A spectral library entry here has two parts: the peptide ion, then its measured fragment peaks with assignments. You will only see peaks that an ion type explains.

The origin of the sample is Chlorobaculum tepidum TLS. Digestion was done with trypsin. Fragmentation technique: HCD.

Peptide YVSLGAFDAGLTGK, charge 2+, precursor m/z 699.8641
• 183.11, 4 (internal SL-H2O)
• 186.12, 4 (y2-H2O)
• 187.11, 7 (y2-NH3)
• 197.13, 8 (internal LT-H2O)
• 201.12, 5 (internal SL)
• 204.13, 8 (y2)
• 215.14, 5 (internal LT)
• 235.14, 100 (a2)
• 244.09, 12 (internal DAG)
• 258.14, 5 (internal SLG)
• 263.14, 28 (b2)
• 305.18, 17 (y3)
• 329.18, 6 (internal SLGA)
• 332.16, 30 (b3-H2O)
• 350.17, 14 (b3)
• 391.16, 5 (internal GAFD)
• 405.18, 8 (internal AFDA)
• 418.27, 5 (y4)
• 475.29, 19 (y5)
• 546.33, 23 (y6)
• 661.35, 12 (y7)
• 808.42, 21 (y8)
• 879.46, 50 (y9)
• 918.47, 4 (y10-H2O)
• 936.48, 57 (y10)
• 1049.57, 10 (y11)
• 1136.60, 57 (y12)
Confidence: 99%

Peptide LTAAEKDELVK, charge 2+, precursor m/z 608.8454
• 187.14, 50 (a2)
• 197.13, 54 (b2-H2O)
• 201.09, 13 (internal AE)
• 215.14, 35 (b2)
• 228.17, 14 (y2-H2O)
• 244.13, 11 (internal KD)
• 246.18, 30 (y2)
• 268.17, 50 (b3-H2O)
• 286.18, 23 (b3)
• 329.18, 13 (internal AEK)
• 357.21, 12 (b4)
• 358.16, 13 (internal DEL)
• 359.27, 12 (y3)
• 373.17, 11 (internal EKD)
• 457.26, 12 (y8-H2O++)
• 466.26, 35 (y8++)
• 486.26, 17 (b5)
• 488.31, 19 (y4)
• 501.78, 62 (y9++)
• 543.30, 17 (y10-H2O++)
• 552.30, 82 (y10++)
• 585.33, 21 (y5-H2O)
• 599.84, 19 (p-H2O++)
• 603.34, 24 (y5)
• 729.38, 13 (b7)
• 731.43, 32 (y6)
• 840.41, 11 (b8-H2O)
• 858.42, 31 (b8)
• 860.47, 57 (y7)
• 913.50, 18 (y8-H2O)
• 931.51, 74 (y8)
• 971.50, 26 (b9)
• 1002.55, 100 (y9)
• 1103.60, 29 (y10)
Confidence: 99%